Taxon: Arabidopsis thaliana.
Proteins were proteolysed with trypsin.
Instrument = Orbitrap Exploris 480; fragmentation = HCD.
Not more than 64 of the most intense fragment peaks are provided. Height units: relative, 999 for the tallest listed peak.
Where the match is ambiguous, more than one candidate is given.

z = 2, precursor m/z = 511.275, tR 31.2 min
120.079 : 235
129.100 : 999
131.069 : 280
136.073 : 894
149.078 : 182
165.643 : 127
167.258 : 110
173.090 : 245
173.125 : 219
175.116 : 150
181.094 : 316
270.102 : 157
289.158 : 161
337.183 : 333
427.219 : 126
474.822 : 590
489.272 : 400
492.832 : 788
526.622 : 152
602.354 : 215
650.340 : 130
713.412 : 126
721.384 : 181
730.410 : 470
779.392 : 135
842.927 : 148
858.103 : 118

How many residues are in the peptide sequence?
Residues: 9.

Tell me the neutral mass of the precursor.
Multiplying (m/z − 1.00728) by 2 gives a neutral mass of 1020.535 Da.

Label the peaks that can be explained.
175.116 → y1 +R
289.158 → y3 +GG
489.272 → y5 +SL
602.354 → y6 +I
730.410 → y7 +Q
136.073 → Y immonium

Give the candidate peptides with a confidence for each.
YQQISLGGR [almost certain]

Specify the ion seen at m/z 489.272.
The m/z 489.272 peak is y5, meaning the last 5 residues (SLGGR), charge 1+.

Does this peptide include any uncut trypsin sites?
Missed cleavages: none.

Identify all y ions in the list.
y1, y3, y5, y6 and y7.